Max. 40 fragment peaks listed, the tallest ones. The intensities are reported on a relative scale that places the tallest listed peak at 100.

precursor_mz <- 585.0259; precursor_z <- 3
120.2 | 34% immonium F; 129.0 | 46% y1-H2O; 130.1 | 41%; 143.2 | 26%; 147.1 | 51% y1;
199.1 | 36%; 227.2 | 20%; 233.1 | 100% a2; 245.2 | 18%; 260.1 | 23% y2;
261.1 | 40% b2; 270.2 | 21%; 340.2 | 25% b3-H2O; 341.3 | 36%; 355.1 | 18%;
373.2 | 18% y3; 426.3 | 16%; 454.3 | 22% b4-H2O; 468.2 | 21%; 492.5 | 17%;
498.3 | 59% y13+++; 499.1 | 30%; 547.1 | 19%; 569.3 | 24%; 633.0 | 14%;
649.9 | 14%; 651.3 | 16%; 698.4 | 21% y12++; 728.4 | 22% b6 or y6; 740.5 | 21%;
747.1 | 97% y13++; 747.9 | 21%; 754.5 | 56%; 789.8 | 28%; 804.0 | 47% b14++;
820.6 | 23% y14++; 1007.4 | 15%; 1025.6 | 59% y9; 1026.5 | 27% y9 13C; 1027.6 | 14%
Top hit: IFPNQKPTVLELILK 99%
Elemental formula: C84H141N19O21
Calculated monoisotopic mass: 1752.0549 Da
Error: +0.5 ppm
Explained intensity: 57%
Source protein: Doublesex- and mab-3-related transcription factor 3 (Dmrt3, Q80WT2)
Organism: Mus musculus
Neutral mass: 1752.056 Da

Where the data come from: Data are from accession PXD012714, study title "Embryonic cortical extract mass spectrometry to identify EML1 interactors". Organism: Mus musculus. The sample: strain: Swiss; material: embryonic cerebral cortex lysate; time: embryonic day 13.5; extract: Strep-Tactin pull-down, on-bead tryptic digest. Digestion enzyme: trypsin. Acquisition details: instrument Orbitrap Fusion, fragmentation HCD. Expect fragment mass errors of up to 0.5 m/z.